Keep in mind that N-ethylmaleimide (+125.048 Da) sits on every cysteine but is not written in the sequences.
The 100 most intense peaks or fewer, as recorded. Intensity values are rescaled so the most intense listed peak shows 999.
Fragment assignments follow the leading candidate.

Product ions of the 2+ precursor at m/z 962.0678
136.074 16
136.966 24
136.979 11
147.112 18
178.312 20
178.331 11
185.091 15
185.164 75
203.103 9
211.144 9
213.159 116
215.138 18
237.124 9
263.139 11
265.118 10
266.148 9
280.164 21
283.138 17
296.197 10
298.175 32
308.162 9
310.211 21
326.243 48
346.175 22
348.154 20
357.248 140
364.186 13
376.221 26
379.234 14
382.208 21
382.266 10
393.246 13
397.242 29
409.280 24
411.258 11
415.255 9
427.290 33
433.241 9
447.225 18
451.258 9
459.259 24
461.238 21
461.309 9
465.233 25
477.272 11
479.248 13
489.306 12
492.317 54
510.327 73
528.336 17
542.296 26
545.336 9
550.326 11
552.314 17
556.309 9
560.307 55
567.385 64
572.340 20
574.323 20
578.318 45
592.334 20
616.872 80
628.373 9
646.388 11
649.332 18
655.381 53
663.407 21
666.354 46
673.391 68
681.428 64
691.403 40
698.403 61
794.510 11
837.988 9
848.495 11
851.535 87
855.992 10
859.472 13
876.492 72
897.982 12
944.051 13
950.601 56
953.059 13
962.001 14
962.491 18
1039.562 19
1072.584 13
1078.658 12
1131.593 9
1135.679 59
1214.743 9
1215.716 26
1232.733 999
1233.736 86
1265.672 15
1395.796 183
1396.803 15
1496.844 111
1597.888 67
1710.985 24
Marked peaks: 147.112 [y(1)], 357.248 [y(3)], 567.385 [y(5)], 681.428 [y(6)], 794.510 [y(7)], 851.535 [y(8)], 950.601 [y(9)], 1078.658 [y(10)], 1135.679 [y(11)], 1232.733 [y(12)], 616.872 [y(12)++], 1395.796 [y(13)], 698.403 [y(13)++], 1496.844 [y(14)], 1597.888 [y(15)], 1710.985 [y(16)], 855.992 [y(16)++], 213.159 [b(2)], 326.243 [b(3)], 427.290 [b(4)], 528.336 [b(5)], 691.403 [b(6)], 1215.716 [y(12)-NH3], 409.280 [b(4)-H2O], 510.327 [b(5)-H2O], 673.391 [b(6)-H2O], 185.164 [a(2)], 663.407 [a(6)], 953.059 [precursor-H2O++], 185.091 [internal TT-H2O], 203.103 [internal TT], 211.144 [internal PI], 215.138 [internal LT], 237.124 [internal TY-CO], 265.118 [internal TY], 283.138 [internal PGQ], 382.208 [internal PGQV], 479.248 [internal LTTY], 552.314 [internal PGQVGI], 136.074 [imm Y], 1233.736 [y(12) isotope], 1396.803 [y(13) isotope]
Proposed sequence: VILTTYPGQVGINPIPLK
Assignment confidence: 99%
Modifications: none
Chemical formula: C91H151N21O24
Precursor error: -1.6 ppm
Explained intensity: 72%
Order taken from the database: V1-I2, P14-I15, P16-L17

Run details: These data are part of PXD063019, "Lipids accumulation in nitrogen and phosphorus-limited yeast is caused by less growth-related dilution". Species listed for the study: Yarrowia lipolytica and Rhodotorula toruloides. Sample details: strain: IFO0880; material: cells; method: label-free data-dependent acquisition, Orbitrap Fusion Lumos. The protease used was trypsin. The peptide ions were fragmented by HCD.